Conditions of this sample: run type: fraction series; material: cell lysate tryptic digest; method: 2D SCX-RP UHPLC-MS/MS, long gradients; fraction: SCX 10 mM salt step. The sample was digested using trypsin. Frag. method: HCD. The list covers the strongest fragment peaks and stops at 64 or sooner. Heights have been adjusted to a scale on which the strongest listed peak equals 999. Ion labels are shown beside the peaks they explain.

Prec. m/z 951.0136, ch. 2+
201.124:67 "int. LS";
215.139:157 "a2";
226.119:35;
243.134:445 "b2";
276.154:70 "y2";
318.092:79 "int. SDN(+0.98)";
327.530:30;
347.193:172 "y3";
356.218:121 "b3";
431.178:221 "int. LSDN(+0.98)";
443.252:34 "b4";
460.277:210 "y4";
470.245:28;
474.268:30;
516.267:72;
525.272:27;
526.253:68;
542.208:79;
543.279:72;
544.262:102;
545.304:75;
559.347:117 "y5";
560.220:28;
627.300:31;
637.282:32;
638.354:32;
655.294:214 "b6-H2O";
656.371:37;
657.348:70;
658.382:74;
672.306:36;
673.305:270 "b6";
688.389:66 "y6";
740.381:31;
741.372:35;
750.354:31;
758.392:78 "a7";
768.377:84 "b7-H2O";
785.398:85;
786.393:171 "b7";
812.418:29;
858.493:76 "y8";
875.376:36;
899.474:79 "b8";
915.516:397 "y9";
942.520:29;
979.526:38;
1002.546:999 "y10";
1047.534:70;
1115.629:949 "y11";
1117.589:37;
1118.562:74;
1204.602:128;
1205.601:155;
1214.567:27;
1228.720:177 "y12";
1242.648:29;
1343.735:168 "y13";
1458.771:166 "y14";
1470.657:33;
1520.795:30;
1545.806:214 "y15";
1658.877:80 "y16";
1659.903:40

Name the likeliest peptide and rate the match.
  LELSDN(+0.98)IISGGLEVLAEK [99%]

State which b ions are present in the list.
b2, b3, b4, b6, b7 and b8.

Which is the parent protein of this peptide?
Acidic leucine-rich nuclear phosphoprotein 32 family member E (ANP32E, Q9BTT0), residues 69 to 86.

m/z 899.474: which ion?
The peak at m/z 899.474 is b8: the first 8 residues (LELSDNII), charge 1+.

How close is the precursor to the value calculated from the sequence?
Error in ppm: +4.5 (calculated m/z 951.0093).